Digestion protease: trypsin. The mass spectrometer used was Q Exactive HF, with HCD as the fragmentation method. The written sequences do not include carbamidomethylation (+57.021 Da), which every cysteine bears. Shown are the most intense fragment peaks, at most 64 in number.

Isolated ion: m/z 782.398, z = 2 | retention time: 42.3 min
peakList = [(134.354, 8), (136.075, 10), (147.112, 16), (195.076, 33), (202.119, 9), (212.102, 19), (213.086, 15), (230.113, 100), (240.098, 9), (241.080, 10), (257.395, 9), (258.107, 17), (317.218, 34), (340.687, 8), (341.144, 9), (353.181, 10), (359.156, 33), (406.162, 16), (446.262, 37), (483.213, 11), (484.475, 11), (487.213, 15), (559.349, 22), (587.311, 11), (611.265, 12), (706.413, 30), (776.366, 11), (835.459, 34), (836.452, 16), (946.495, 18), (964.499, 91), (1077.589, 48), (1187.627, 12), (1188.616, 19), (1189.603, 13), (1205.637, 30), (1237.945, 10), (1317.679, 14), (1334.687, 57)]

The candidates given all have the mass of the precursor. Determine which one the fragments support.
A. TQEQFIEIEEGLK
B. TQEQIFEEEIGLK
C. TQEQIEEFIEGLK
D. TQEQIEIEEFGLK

C - TQEQIEEFIEGLK.

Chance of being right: 0.99
Fragment assignments: 230.113 b2; 964.499 y8; 1334.687 y11; 1077.589 y9; 446.262 y4; 835.459 y7; 317.218 y3; 359.156 b3; 1205.637 y10; 706.413 y6; 559.349 y5; 212.102 b2-H2O; 1188.616 y10-NH3; 946.495 y8-H2O; 258.107 int. QE; 147.112 y1; 406.162 int. EEF; 487.213 b4; 213.086 b2-NH3; 1317.679 y11-NH3; 1187.627 y10-H2O; 202.119 a2; 341.144 b3-H2O; 240.098 int. QE-H2O